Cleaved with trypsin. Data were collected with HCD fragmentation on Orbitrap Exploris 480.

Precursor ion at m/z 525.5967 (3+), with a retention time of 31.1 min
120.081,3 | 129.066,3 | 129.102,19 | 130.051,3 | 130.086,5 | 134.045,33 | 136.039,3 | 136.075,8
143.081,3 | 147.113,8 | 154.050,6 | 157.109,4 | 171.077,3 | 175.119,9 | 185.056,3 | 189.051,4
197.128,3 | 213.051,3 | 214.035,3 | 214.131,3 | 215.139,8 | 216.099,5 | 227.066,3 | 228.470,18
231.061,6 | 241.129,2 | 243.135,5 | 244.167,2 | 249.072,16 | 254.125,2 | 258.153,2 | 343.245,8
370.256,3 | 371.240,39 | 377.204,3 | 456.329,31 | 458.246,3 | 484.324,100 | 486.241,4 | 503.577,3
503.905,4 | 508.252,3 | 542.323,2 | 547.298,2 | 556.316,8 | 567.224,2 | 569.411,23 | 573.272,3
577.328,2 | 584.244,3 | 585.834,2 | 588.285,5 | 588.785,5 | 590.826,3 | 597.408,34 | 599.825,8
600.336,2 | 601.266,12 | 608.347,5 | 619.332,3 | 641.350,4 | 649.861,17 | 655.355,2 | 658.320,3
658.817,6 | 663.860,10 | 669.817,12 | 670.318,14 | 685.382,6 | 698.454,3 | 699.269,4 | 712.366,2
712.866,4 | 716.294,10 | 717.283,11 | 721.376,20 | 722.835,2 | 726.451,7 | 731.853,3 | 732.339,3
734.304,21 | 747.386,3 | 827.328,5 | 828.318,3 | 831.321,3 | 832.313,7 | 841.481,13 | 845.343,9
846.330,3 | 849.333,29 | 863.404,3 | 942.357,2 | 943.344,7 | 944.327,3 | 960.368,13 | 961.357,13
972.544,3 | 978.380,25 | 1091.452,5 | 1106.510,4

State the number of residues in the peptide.
Number of residues: 13.

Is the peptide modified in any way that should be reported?
The answer is no.

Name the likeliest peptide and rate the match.
RTIIIEDNRSQDD
Confidence: 99%
Alternative assignments: none found

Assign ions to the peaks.
134.045 → y1
197.128 → internal TI-H2O
215.139 → internal TI
216.099 → internal SQ
231.061 → y2-H2O
241.129 → b2-NH3
243.135 → internal IE
249.072 → y2
258.153 → b2
343.245 → a3
371.240 → b3
456.329 → a4
484.324 → b4
486.241 → internal NRSQ
556.316 → b9 2+
569.411 → a5
590.826 → b10-H2O 2+
597.408 → b5
599.825 → b10 2+
655.355 → b11-NH3 2+
663.860 → b11 2+
698.454 → a6
712.366 → b12-H2O 2+
712.866 → b12-NH3 2+
716.294 → y6-H2O
717.283 → y6-NH3
721.376 → b12 2+
726.451 → b6
734.304 → y6
831.321 → y7-H2O
832.313 → y7-NH3
841.481 → b7
849.333 → y7
960.368 → y8-H2O
961.357 → y8-NH3
978.380 → y8
1091.452 → y9

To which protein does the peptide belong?
Mitochondrial import inner membrane translocase subunit Tim21 (TIMM21, Q9BVV7), residues 236 to 248.

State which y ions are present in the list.
y1, y2, y6, y7, y8 and y9.